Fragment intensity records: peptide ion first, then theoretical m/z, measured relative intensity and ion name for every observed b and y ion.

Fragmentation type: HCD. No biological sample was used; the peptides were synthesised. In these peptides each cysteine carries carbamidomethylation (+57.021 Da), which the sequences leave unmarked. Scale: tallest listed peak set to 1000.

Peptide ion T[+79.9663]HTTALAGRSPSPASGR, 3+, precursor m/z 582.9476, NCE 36
175.119;90 = y1|244.135;40 = y5++|319.080;30 = b2|336.177;30 = y7++|390.210;40 = y4|486.254;110 = y10++|
487.262;170 = y5|521.773;260 = y11++|574.294;90 = y6|578.315;240 = y12++|613.834;480 = y13++|664.357;660 = y14++|
671.347;250 = y7|714.881;1000 = y15++|758.379;230 = y8|783.411;50 = y16++

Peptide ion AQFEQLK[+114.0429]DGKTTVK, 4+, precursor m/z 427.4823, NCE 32
147.113;910 = y1|200.103;1000 = b2|246.181;310 = y2|288.689;20 = y5++|317.200;730 = y6++|347.171;200 = b3|
347.229;250 = y3|374.714;250 = y7++|448.277;600 = y4|476.214;150 = b4|480.251;20 = b7++|495.783;710 = y8++|
520.939;60 = b13+++|552.325;550 = y9++|576.372;90 = y5|604.273;30 = b5|616.354;140 = y10++|630.323;50 = b10++|
633.393;510 = y6|680.875;130 = y11++|748.420;810 = y7|990.558;150 = y8|1103.642;70 = y9

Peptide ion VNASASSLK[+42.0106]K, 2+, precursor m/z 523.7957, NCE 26
147.113;90 = y1|214.119;750 = b2|285.156;280 = b3|317.218;100 = y2|372.188;50 = b4|417.240;50 = y8++|
430.302;50 = y3|443.225;30 = b5|474.261;80 = y9++|517.334;130 = y4|604.366;430 = y5|675.404;570 = y6|
762.436;760 = y7|833.473;1000 = y8|900.479;10 = b9|947.516;260 = y9

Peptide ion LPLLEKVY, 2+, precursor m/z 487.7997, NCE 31
182.081;310 = y1|211.144;470 = b2|281.150;60 = y2|324.228;170 = b3|409.245;150 = y3|431.258;1000 = y7++|
437.312;40 = b4|538.287;160 = y4|566.355;60 = b5|651.371;370 = y5|694.450;60 = b6|764.455;300 = y6|
793.518;50 = b7|861.508;150 = y7

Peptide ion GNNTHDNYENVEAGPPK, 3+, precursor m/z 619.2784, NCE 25
147.113;40 = y1|172.072;60 = b2|244.166;60 = y2|299.663;10 = y6++|341.218;240 = y3|349.198;50 = y7++|
377.149;10 = b7++|398.240;270 = y4|406.219;40 = y8++|458.681;110 = b8++|469.277;460 = y5|470.740;20 = y9++|
523.202;150 = b9++|524.221;20 = b5|552.272;20 = y10++|580.224;250 = b10++|598.320;1000 = y6|629.758;180 = b11++|
639.248;30 = b6|694.279;40 = b12++|697.388;330 = y7|729.798;10 = b13++|735.336;20 = y13++|753.291;140 = b7|
758.308;20 = b14++|785.860;30 = y14++|811.431;690 = y8|842.882;100 = y15++|916.354;180 = b8|940.473;140 = y9|
1045.397;160 = b9|1159.440;130 = b10|1258.508;20 = b11

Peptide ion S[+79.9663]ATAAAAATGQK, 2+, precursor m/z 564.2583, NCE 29
147.113;70 = y1|239.043;70 = b2|275.171;40 = y2|332.193;110 = y3|340.090;200 = b3|411.128;40 = b4|
433.241;170 = y4|445.241;10 = y10++|482.165;40 = b5|504.278;210 = y5|575.315;410 = y6|646.352;800 = y7|
717.389;1000 = y8|788.426;620 = y9|889.474;140 = y10

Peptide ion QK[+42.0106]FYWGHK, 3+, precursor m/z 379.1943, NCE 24
142.589;20 = y2++|147.113;110 = y1|171.100;40 = y3++|264.140;150 = y4++|284.172;170 = y2|299.171;140 = b2|
341.193;1000 = y3|345.672;240 = y5++|419.206;400 = y6++|446.240;250 = b3|495.235;90 = b7++|504.259;130 = y7++|
527.273;900 = y4|609.303;80 = b4|690.336;220 = y5|837.404;80 = y6

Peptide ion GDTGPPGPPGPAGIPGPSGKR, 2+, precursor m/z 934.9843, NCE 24
644.362;286 = y14++|698.394;643 = y7|769.926;643 = y17++|798.436;214 = y18++|848.960;1000 = y19++|1171.574;357 = b14|
1190.664;71 = y13|1287.717;143 = y14|1441.791;143 = y16

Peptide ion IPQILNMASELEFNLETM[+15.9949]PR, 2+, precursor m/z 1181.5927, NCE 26
175.119;85 = y1|211.144;106 = b2|272.172;617 = y2|339.203;809 = b3|419.207;213 = y3|452.287;1000 = b4|
520.255;362 = y4|565.371;596 = b5|649.297;447 = y5|679.414;383 = b6|762.381;298 = y6|810.454;532 = b7|
876.424;383 = y7|881.491;617 = b8|1023.493;702 = y8|1097.566;319 = b10|1125.051;340 = y19++|1152.535;617 = y9|
1210.650;255 = b11|1265.620;489 = y10|1339.693;234 = b12|1394.662;128 = y11|1481.694;468 = y12|1552.731;340 = y13

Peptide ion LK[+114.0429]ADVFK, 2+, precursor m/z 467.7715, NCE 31
147.113;400 = y1|294.181;390 = y2|356.229;90 = b2|393.250;250 = y3|411.229;80 = y6++|427.266;40 = b3|
508.277;130 = y4|542.293;110 = b4|579.314;1000 = y5|641.362;150 = b5|788.430;50 = b6|821.452;400 = y6